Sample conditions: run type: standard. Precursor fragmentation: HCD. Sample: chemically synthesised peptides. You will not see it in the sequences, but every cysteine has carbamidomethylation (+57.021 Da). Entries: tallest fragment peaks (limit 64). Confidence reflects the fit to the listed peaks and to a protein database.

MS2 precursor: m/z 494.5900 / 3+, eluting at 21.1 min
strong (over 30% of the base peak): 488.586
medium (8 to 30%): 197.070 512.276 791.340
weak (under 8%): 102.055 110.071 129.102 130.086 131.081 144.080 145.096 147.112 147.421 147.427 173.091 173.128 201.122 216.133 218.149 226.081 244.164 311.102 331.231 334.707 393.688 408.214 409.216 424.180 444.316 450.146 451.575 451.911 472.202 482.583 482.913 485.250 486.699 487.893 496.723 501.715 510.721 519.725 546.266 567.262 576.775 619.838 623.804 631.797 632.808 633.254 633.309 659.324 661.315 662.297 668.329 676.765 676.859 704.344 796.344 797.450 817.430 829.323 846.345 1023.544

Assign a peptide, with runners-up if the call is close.
ENSKPEESHLLAK, 99%

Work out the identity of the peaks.
* 102.06 = a1
* 110.07 = Imm-H
* 129.10 = y1-H2O
* 130.09 = y1-NH3
* 147.11 = y1
* 201.12 = y2-NH3
* 216.13 = internal SK
* 218.15 = y2
* 226.08 = b2-H2O
* 331.23 = y3
* 334.71 = y6 2+
* 444.32 = y4
* 451.58 = y12 3+
* 451.91 = y12 3+ M+1
* 488.59 = prec-H2O 3+
* 510.72 = b9-H2O 2+
* 512.28 = y9 2+
* 519.73 = b9 2+
* 567.26 = b10-H2O 2+
* 619.84 = y11 2+
* 623.80 = b11-H2O 2+
* 632.81 = b11 2+
* 633.31 = b11 2+ M+1
* 659.32 = b12-H2O 2+
* 668.33 = b12 2+
* 676.86 = y12 2+
* 796.34 = b7-H2O
* 797.45 = y7
* 1023.54 = y9